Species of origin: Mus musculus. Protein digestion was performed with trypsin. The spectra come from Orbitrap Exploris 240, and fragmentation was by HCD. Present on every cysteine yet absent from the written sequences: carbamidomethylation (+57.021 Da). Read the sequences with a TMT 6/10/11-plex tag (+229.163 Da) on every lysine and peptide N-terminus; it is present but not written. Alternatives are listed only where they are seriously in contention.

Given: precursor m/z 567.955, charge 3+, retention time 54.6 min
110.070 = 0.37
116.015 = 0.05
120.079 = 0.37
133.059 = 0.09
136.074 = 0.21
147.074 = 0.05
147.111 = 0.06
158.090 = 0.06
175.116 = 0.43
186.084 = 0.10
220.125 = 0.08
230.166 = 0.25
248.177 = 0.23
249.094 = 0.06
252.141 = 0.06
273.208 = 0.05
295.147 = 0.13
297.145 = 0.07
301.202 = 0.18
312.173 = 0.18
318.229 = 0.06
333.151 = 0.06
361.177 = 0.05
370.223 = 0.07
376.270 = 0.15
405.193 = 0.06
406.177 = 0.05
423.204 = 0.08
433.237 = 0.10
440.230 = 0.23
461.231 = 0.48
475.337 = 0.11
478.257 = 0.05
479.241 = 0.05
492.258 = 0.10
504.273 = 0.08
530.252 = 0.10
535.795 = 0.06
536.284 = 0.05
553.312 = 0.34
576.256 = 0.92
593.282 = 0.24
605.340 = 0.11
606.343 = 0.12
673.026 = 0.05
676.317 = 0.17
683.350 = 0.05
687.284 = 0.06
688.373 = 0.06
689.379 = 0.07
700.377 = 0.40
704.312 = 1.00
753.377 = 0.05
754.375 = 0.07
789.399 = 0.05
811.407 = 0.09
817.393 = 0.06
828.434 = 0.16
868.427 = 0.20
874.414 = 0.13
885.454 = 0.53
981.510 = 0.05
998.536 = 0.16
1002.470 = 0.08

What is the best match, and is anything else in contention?
ACN(deam)QLGQFLQHR
Posterior probability: 99%

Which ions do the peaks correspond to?
110.070	Imm-H
120.079	Imm-F
158.090	y1-NH3
175.116	y1
186.084	int GQ
230.166	tag ion
273.208	a1
295.147	y2-NH3
301.202	b1
312.173	y2
333.151	int GQF
423.204	y3-NH3
433.237	a2
440.230	y3
461.231	b2
536.284	y4-NH3
553.312	y4
576.256	b3
676.317	a4
683.350	y5-NH3
687.284	b4-NH3
700.377	y5
704.312	b4
789.399	a5
811.407	y6-NH3
817.393	b5
828.434	y6
868.427	y7-NH3
874.414	b6
885.454	y7
981.510	y8-NH3
998.536	y8
1002.470	b7

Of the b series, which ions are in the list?
b1, b2, b3, b4, b5, b6 and b7.

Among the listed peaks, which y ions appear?
y1, y2, y3, y4, y5, y6, y7 and y8.

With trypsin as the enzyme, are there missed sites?
No.

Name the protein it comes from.
AP-2 complex subunit alpha-1 (Ap2a1, P17426), residues 330 to 341; number of other genes with the same peptide: 1.